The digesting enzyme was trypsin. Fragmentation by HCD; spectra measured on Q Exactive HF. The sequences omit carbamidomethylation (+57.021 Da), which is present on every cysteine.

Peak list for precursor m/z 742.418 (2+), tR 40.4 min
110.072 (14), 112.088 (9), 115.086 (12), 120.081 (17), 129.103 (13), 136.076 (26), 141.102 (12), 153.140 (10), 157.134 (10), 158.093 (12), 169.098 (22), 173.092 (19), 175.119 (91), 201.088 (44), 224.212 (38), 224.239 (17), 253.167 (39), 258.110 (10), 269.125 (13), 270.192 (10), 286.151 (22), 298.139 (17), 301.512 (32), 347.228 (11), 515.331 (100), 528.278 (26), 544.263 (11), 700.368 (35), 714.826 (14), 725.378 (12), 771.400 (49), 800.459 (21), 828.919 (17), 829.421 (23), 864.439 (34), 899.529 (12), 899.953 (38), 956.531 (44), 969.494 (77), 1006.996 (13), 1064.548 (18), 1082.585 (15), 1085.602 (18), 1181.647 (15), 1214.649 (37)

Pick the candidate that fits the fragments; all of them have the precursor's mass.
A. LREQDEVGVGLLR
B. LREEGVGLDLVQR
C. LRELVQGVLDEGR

Candidate B, LREEGVGLDLVQR. b and y ions that find a matching peak: 4 for A, 11 for B and 4 for C.

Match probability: 99%
Fragment annotation:
* 175.12 = y1
* 515.33 = y4
* 800.46 = y7
* 899.53 = y8
* 1085.60 = y10
* 1214.65 = y11
* 270.19 = b2
* 528.28 = b4
* 969.49 = b9
* 1082.59 = b10
* 1181.65 = b11
* 158.09 = y1-NH3
* 286.15 = y2-NH3
* 253.17 = b2-NH3
* 112.09 = imm. R-NH3